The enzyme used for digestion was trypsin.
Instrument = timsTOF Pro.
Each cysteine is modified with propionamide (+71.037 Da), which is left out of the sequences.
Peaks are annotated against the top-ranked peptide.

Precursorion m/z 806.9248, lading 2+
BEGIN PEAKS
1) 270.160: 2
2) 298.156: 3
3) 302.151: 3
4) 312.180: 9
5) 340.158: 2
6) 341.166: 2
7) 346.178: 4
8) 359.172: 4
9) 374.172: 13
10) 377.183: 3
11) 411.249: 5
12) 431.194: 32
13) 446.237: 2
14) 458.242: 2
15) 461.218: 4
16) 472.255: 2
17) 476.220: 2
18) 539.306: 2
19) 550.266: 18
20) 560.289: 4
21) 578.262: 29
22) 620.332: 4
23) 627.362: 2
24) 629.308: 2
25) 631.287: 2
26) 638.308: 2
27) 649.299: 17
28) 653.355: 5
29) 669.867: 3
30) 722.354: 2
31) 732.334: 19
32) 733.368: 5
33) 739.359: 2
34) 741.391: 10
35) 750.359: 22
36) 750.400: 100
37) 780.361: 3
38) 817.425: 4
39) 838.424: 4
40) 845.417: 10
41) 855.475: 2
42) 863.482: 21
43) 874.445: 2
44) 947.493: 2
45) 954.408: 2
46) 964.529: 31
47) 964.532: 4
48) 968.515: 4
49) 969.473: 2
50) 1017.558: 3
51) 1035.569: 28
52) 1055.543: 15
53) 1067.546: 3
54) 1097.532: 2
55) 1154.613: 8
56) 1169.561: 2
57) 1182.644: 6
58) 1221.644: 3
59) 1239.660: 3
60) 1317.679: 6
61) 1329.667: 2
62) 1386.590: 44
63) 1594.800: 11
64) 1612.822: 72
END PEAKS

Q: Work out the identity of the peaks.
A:
y2 +HR 312.18
y3 +V 411.25
y4 +Q 539.31
y5 +N 653.36
y6 +P 750.40
y7 +L 863.48
y8 +T 964.53
y9 +A 1035.57
y10 +F 1182.64
y11 +G 1239.66
y11++ 620.33
y12++ +V 669.87
b3 +(-17.03)-QYV 374.17
b4 +G 431.19
b5 +F 578.26
b6 +A 649.30
y6-NH3 733.37
y9-H2O 1017.56
y11-H2O 1221.64
b6-H2O 631.29
b7-H2O 732.33
b8-H2O 845.42
a3 346.18
a5 550.27
prec 1612.82
internal GFAT 377.18

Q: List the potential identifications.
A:
#1 (-17.03)-QYVGFATLPNQVHR | very high

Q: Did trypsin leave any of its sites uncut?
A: Zero.

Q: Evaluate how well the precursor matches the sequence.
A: Expected m/z 806.9152; deviation +11.9 ppm.